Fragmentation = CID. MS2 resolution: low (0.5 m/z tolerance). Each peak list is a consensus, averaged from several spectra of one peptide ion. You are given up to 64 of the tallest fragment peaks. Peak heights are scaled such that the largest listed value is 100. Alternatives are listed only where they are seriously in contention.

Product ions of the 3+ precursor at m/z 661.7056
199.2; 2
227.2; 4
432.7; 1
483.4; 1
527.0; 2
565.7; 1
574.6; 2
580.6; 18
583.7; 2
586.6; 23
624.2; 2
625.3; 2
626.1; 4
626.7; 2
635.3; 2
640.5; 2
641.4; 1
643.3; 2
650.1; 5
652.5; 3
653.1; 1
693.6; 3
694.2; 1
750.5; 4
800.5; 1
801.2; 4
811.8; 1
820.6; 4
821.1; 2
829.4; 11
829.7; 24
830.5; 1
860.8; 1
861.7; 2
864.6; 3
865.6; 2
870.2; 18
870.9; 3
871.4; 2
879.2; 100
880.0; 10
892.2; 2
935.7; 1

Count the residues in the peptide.
19 residues long.

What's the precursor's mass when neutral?
Neutral mass: 1982.095 Da; formula: (m/z − 1.00728) × 3.

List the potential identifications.
IIVGTNGYLSTPAASHIIR - very high

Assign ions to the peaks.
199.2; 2 ?
227.2; 4 b2+
432.7; 1 ?
483.4; 1 ?
527.0; 2 ?
565.7; 1 ?
574.6; 2 ?
580.6; 18 ?
583.7; 2 ?
586.6; 23 y17+++
624.2; 2 y18+++
625.3; 2 ?
626.1; 4 ?
626.7; 2 ?
635.3; 2 ?
640.5; 2 ?
641.4; 1 ?
643.3; 2 ?
650.1; 5 ?
652.5; 3 ?
653.1; 1 ?
693.6; 3 y13++
694.2; 1 ?
750.5; 4 ?
800.5; 1 ?
801.2; 4 y15++
811.8; 1 ?
820.6; 4 y16-H2O++
821.1; 2 ?
829.4; 11 ?
829.7; 24 y16++
830.5; 1 ?
860.8; 1 ?
861.7; 2 ?
864.6; 3 y8+
865.6; 2 y8+ iso1
870.2; 18 y17-H2O++
870.9; 3 ?
871.4; 2 ?
879.2; 100 y17++
880.0; 10 ?
892.2; 2 ?
935.7; 1 ?

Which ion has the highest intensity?
Peak m/z 879.2 -> y17++: the last 17 residues (VGTNGYLSTPAASHIIR), charge 2+.